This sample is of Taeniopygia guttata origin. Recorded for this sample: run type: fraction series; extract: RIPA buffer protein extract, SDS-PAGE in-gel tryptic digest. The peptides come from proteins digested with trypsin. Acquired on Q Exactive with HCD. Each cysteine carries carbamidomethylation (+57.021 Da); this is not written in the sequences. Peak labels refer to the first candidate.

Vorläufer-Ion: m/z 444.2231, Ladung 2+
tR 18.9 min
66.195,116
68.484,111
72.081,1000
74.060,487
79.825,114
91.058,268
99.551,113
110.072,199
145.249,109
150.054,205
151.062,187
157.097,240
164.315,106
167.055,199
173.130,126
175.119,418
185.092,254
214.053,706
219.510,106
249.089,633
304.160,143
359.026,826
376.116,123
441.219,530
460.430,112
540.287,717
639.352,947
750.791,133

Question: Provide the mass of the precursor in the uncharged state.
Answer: Evaluating 2 × (m/z − 1.00728) gives 886.432 Da.

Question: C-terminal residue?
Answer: R, that is, arginine.

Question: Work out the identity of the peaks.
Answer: 175.12: y1 +R; 304.16: y2 +E; 441.22: y3 +H; 540.29: y4 +V; 639.35: y5 +V; 249.09: b2 +TM[+15.9949]; 185.09: b2-CH4SO; 74.06: a1; 72.08: imm. V; 110.07: imm. H

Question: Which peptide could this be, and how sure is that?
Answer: {"TM[+15.9949]VVHER": 0.99}